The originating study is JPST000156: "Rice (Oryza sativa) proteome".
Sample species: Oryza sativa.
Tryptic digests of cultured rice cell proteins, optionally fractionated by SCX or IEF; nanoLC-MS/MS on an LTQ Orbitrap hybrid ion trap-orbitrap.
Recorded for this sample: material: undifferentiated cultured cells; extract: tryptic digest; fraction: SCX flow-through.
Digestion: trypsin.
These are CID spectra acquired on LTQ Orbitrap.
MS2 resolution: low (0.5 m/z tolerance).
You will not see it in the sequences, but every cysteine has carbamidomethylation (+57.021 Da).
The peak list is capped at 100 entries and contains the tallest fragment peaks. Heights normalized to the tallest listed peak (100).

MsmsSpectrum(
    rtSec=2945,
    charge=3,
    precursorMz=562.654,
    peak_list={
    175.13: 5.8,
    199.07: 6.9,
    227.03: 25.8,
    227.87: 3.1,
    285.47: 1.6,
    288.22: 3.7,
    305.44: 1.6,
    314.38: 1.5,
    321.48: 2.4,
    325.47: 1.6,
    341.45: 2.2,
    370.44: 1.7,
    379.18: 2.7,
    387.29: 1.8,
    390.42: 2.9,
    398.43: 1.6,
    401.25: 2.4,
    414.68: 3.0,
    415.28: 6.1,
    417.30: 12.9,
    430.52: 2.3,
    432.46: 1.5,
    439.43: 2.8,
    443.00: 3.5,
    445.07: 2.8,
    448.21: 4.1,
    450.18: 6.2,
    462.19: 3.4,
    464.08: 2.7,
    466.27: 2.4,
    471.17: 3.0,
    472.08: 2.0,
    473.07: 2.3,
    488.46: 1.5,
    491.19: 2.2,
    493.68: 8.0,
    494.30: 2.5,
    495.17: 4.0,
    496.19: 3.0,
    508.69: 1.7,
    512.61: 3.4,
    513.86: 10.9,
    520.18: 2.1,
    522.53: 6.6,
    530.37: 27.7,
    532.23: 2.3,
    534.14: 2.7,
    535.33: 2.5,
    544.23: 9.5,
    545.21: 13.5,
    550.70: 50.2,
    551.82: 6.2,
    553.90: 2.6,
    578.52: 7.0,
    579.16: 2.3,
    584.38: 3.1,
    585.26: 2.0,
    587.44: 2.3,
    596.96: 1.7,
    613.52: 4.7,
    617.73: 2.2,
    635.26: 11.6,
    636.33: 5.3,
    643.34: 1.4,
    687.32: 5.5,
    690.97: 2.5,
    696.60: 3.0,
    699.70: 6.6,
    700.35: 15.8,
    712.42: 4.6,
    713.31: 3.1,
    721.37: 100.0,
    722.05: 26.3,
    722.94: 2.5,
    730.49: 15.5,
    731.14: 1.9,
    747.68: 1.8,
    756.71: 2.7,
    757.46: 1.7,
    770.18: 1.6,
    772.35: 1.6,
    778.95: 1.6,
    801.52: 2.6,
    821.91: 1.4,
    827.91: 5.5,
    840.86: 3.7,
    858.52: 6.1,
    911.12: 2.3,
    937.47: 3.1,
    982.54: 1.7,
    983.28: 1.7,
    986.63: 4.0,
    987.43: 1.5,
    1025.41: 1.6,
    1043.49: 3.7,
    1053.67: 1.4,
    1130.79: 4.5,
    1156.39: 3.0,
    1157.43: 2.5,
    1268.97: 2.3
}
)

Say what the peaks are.
ion	m/z
y1 +R	175.13
y2 +L	288.22
y3 +E	417.30
y4 +I	530.37
y6 +GL	700.35
y7 +T	801.52
y7²⁺	401.25
y8 +G	858.52
y15²⁺	730.49
b2 +LI	227.03
b8²⁺	379.18
b11 +AGT	986.63
b11²⁺	493.68
b12 +G	1043.49
b14²⁺ +LI	635.26
y15-H2O²⁺	721.37

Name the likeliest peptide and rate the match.
LISEATAAAGTGLIELR [99%]

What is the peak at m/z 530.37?
For m/z 530.37, the assignment is y4: the last 4 residues (IELR), charge 1+.

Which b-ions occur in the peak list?
b2, b8, b11, b12 and b14.

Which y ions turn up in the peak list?
y1, y2, y3, y4, y6, y7, y8 and y15.

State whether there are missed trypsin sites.
None.